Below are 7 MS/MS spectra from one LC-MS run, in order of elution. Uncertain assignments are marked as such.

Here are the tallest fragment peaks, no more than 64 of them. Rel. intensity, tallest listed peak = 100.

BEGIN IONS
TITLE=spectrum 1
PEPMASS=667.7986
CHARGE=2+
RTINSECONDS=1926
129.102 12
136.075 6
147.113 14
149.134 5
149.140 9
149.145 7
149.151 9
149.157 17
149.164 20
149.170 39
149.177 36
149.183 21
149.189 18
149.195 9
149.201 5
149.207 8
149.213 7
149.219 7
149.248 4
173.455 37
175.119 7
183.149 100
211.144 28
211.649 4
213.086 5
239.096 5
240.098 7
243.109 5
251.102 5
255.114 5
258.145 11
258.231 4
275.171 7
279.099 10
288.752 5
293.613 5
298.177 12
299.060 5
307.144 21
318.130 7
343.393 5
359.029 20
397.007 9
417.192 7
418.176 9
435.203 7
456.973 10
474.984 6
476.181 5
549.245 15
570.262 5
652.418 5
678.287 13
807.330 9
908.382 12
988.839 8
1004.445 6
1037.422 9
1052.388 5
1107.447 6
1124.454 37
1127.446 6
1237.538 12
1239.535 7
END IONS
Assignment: PLSETEENQC[Carbamidomethyl]K
How sure: 99%
Chemical formula: C53H87N15O23S; Observed mass: 1333.583 Da
Peak labels:
129.10,y1-H2O
147.11,y1
183.15,a2
211.14,b2
298.18,b3
307.14,y2
318.13,SET internal
417.19,y3-H2O
418.18,y3-NH3
435.20,y3
549.25,y4
678.29,y5
807.33,y6
908.38,y7
1037.42,y8
1124.45,y9
1237.54,y10

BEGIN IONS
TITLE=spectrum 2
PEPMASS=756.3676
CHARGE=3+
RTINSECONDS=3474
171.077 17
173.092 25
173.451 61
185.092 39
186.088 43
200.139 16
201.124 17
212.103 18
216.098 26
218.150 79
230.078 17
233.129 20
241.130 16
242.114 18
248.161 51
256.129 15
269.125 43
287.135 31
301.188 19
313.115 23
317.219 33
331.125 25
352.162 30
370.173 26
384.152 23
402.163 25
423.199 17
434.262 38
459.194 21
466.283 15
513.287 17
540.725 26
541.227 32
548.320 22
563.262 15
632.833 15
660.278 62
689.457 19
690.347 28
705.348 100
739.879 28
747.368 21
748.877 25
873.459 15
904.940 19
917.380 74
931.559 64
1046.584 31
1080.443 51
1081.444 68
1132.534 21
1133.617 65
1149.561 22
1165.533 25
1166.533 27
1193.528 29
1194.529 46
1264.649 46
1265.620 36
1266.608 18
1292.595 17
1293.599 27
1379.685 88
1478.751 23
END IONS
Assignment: GGATTADNTVDMSDGNAK[Methyl]ISVTK
How sure: 85%
Chemical formula: C91H155N27O38S; Observed mass: 2266.081 Da
Peak labels:
186.09,b3
248.16,y2
269.13,b4-H2O
287.14,b4
313.12,DNT-H2O internal
331.13,DNT internal
370.17,b5-H2O
402.16,TADN internal
434.26,y4
466.28,y9++
632.83,y12++
689.46,y6
690.35,y13++
739.88,y14++
904.94,y17++
931.56,y9
1046.58,y10
1133.62,y11
1264.65,y12
1379.69,y13
1478.75,y14

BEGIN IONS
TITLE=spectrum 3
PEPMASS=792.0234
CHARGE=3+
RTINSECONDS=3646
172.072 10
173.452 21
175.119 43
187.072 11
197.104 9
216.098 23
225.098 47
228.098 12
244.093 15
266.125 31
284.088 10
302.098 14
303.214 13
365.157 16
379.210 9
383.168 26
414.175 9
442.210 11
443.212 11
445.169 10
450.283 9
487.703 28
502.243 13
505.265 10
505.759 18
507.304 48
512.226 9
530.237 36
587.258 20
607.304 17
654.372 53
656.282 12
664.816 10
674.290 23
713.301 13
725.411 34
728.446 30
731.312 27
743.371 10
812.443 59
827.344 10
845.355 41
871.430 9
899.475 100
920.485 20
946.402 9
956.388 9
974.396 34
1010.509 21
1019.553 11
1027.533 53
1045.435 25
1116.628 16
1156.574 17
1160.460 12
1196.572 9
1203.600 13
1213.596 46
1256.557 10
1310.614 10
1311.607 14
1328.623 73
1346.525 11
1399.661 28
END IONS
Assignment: not identified
Observed mass: 2373.048 Da

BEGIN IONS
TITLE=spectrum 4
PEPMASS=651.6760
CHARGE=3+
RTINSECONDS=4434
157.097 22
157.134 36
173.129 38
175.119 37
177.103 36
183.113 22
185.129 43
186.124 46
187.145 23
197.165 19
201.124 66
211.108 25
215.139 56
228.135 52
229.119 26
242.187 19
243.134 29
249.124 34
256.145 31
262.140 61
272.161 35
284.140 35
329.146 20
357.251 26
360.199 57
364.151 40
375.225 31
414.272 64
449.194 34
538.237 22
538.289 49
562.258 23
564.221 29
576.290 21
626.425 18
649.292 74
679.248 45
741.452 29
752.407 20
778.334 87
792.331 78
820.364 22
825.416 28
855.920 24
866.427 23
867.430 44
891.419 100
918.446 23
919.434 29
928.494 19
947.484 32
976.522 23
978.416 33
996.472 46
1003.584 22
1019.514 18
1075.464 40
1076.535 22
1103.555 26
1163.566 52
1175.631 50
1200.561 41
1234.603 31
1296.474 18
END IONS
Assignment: KLTFDLASGKLESSDANR via the M+1 peak
How sure: 99%
Chemical formula: C83H138N24O30; Observed mass: 1952.006 Da (M+1 peak)
Peak labels:
175.12,y1
242.19,b2
272.16,LAS internal
360.20,y3
364.15,TFD internal
562.26,y5
649.29,y6
778.33,y7
855.92,y16++
891.42,y8
1019.51,y9
1076.54,y10
1163.57,y11
1234.60,y12

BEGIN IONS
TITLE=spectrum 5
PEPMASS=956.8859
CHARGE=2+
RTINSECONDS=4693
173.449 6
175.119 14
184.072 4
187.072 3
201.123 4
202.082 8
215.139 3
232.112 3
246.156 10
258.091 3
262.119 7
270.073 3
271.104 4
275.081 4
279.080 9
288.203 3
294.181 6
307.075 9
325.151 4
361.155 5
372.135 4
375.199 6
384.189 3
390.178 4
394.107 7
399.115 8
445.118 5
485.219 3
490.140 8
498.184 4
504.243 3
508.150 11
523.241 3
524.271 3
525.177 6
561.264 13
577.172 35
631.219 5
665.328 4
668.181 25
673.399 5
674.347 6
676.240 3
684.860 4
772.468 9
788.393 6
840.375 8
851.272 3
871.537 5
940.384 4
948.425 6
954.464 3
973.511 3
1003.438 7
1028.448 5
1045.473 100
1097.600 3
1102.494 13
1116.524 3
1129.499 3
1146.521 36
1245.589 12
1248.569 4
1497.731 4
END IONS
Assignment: C[Pyro-carbamidomethyl]YSNC[Carbamidomethyl]VTPC[Carbamidomethyl]NLGEEAR
How sure: 75%
Observed mass: 1911.757 Da
Peak labels:
175.12,y1
184.07,SN-H2O internal
187.07,GE internal
201.12,VT internal
202.08,SN internal
246.16,y2
258.09,PC[Carbamidomethyl] internal
275.08,NC[Carbamidomethyl] internal
279.08,a2
307.08,b2
361.16,C[Carbamidomethyl]VT internal
372.14,PC[Carbamidomethyl]N internal
375.20,y3
394.11,b3
485.22,PC[Carbamidomethyl]NL internal
490.14,b4-H2O
504.24,y4
508.15,b4
523.24,y9++
525.18,YSNC[Carbamidomethyl] internal
561.26,y5
668.18,b5
674.35,y6
788.39,y7
851.27,b7-NH3
948.43,y8
1028.45,y9-NH3
1045.47,y9
1129.50,y10-NH3
1146.52,y10
1245.59,y11

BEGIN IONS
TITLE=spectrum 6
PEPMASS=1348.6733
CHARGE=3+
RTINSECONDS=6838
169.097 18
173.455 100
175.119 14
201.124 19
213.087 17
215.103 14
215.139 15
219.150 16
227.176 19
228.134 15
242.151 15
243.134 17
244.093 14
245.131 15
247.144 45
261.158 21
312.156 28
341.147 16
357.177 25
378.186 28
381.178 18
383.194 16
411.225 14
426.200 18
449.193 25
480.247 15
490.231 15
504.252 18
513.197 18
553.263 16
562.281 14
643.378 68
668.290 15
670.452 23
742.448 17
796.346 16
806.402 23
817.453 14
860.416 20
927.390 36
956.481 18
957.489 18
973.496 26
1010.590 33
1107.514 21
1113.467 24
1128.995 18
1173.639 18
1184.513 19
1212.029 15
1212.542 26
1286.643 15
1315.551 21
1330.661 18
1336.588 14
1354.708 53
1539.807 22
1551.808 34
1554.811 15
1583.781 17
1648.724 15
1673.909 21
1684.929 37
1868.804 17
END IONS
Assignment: VFMLEN[Deamidated]SVYSVISPEGC[Carbamidomethyl]AAILYKDPNRVEEAANNLK via the M+2 peak
How sure: 40%
Next best: VFMLENSVYSVISPEGC[Carbamidomethyl]AAILYKDPNRVEEAANNLK via the M+3 peak, probability 15%
A deamidated peptide is hard to tell from a heavier isotope of the unmodified one.
Observed mass: 4042.998 Da (M+2 peak)
Peak labels under the best match:
219.15,a2
247.14,b2
378.19,b3
1286.64,y23++
1354.71,y12

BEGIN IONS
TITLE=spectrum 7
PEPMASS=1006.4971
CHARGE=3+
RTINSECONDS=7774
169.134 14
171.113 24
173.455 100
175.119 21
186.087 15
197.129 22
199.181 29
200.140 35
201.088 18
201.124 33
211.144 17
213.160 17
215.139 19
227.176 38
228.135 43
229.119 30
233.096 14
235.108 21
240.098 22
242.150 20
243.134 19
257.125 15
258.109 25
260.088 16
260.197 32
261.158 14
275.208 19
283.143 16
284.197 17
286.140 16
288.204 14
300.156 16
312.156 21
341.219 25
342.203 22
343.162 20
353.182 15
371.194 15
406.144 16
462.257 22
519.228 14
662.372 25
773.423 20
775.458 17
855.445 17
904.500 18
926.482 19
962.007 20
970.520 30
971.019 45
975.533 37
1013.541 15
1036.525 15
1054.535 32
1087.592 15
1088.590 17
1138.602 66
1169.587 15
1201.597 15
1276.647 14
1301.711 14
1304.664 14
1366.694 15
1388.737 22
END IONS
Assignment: EQLLSHFAQFMGSSSDIYAELSISDIK via the M+1 peak
How sure: 80%
Next best: EQLLSHFAQFM[Oxidation]GSASDIYAELSISDIK via the M+1 peak, probability 20%
The fragments do not clearly separate these candidates.
Observed mass: 3016.469 Da (M+1 peak)
Peak labels under the best match:
240.10,b2-H2O
258.11,b2
260.20,y2
353.18,b3-H2O
371.19,b3
462.26,y4
662.37,y6
775.46,y7
855.45,b7
904.50,y8
926.48,b8
975.53,y9
1036.53,b9-H2O
1054.54,b9
1138.60,y10
1201.60,b10

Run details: The sample material stems from Fusobacterium nucleatum subsp. nucleatum ATCC 23726. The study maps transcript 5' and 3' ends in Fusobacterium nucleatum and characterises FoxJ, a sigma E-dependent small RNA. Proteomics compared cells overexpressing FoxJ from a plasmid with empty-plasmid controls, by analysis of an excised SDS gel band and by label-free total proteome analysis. Sample conditions: strain: ATCC 23726; material: cells; genome: NZ_CP028109.1. The peptides result from digestion with trypsin. Fragment spectra were generated by HCD and measured on Orbitrap Fusion.